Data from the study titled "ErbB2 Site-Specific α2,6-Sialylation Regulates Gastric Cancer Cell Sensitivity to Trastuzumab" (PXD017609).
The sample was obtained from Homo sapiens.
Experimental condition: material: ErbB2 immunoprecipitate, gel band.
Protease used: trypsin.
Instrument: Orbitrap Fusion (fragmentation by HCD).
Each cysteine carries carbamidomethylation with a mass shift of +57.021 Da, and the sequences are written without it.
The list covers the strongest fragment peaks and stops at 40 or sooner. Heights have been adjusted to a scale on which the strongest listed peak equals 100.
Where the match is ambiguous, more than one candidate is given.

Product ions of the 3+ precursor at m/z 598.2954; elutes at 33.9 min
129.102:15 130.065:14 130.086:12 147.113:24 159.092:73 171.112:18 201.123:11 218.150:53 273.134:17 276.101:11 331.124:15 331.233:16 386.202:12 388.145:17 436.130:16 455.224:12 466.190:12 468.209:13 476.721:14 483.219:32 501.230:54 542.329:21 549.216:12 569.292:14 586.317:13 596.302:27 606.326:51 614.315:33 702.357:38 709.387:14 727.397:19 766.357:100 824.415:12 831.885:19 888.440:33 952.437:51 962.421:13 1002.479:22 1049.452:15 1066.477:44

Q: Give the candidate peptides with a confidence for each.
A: LGSQDLLNWCM[Oxidation]QIAK, 0.99

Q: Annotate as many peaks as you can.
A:
129.102 y1-H2O
130.086 y1-NH3
147.113 y1
159.092 immonium W
171.112 b2
201.123 y2-NH3
218.150 y2
276.101 int M[Oxidation]Q
331.124 int SQD
331.233 y3
386.202 b4
388.145 int GSQD
436.130 int CM[Oxidation]Q
468.209 y7-NH3 2+
476.721 y7 2+
483.219 b5-H2O
501.230 b5
542.329 y5-CH4SO
549.216 int CM[Oxidation]QI
586.317 a6
596.302 b6-H2O
606.326 y5
614.315 b6
702.357 y6-CH4SO
709.387 b7-H2O
727.397 b7
766.357 y6
824.415 b8-NH3
831.885 y14-NH3 2+
888.440 y7-CH4SO
952.437 y7
1002.479 y8-CH4SO
1049.452 y8-NH3
1066.477 y8